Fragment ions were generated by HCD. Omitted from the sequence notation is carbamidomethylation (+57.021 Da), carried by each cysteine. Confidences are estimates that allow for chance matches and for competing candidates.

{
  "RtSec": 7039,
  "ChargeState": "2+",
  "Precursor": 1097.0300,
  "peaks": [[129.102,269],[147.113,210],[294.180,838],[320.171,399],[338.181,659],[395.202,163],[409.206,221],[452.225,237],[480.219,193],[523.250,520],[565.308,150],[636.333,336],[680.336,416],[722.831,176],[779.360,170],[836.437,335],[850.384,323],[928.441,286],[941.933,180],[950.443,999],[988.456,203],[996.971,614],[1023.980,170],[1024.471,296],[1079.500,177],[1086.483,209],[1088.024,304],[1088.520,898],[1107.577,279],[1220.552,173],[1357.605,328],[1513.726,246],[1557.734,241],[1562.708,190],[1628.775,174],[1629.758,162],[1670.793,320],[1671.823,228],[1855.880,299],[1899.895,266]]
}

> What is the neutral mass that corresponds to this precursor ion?
2192.045 Da, which is the difference m/z − 1.00728 multiplied by 2.

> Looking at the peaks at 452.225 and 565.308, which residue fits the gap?
Between the peaks lies a gap of 113.083, matching leucine or isoleucine (L/I), for which the residue mass is 113.084.

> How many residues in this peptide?
19 residues in total.

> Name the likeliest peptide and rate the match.
SLHGGIDQYDRDSIINDFK, 0.99

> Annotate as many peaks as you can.
b17^2+ at 950.443, parent-17^2+ at 1088.520, y2 at 294.180, b3 at 338.181, y17^2+ at 996.971, y4 at 523.250, b7 at 680.336, b3-18 at 320.171, y5 at 636.333, b12 at 1357.605, b15 at 1670.793, parent-18^2+ at 1088.024, y16 at 1855.880, y16^2+ at 928.441, y9 at 1107.577, y1-18 at 129.102, b17 at 1899.895, y12 at 1513.726, b14 at 1557.734, b5 at 452.225, y3 at 409.206, y1 at 147.113, b10 at 1086.483, y17-17^2+ at 988.456, b17-17^2+ at 941.933, b13^2+ at 722.831, b14^2+ at 779.360, b18^2+ at 1023.980, b4 at 395.202, b6 at 565.308

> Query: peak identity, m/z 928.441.
Peak at m/z 928.441, assigned y16^2+: the last 16 residues (GGIDQYDRDSIINDFK), charge 2+.

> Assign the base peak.
m/z 950.443, ion b17^2+, the first 17 residues (SLHGGIDQYDRDSIIND), charge 2+.